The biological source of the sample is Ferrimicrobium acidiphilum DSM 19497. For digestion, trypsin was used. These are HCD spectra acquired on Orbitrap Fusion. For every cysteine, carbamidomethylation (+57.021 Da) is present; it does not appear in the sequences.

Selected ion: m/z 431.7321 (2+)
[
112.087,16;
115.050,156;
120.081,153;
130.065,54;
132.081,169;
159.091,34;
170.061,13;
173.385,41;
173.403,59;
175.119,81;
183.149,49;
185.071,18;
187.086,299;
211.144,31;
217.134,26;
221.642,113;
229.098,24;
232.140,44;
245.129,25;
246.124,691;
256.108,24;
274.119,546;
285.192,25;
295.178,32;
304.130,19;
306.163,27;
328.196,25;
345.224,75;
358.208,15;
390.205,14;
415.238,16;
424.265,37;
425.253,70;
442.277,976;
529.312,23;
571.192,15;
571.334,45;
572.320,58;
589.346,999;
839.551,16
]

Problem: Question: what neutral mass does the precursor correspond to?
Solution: Take the m/z, subtract 1.00728, multiply what remains by 2, and you get 861.450 Da.

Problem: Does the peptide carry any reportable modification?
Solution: No reportable modification.

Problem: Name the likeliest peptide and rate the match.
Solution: SWFPLGR (confidence 0.99)

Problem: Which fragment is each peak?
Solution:
| m/z | ion |
|---|---|
| 175.12 | y1 |
| 232.14 | y2 |
| 345.22 | y3 |
| 442.28 | y4 |
| 221.64 | y4^2 |
| 589.35 | y5 |
| 295.18 | y5^2 |
| 274.12 | b2 |
| 328.20 | y3-NH3 |
| 424.27 | y4-H2O |
| 425.25 | y4-NH3 |
| 572.32 | y5-NH3 |
| 256.11 | b2-H2O |
| 246.12 | a2 |
| 183.15 | internal PL-CO |
| 211.14 | internal PL |
| 217.13 | internal FP-CO |
| 245.13 | internal FP |
| 112.09 | imm. R-NH3 |
| 120.08 | imm. F |
| 159.09 | imm. W |

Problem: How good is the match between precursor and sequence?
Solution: The theoretical value, m/z 431.7321, yields a relative error of -0.1 ppm.

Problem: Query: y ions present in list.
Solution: y1, y2, y3, y4 and y5.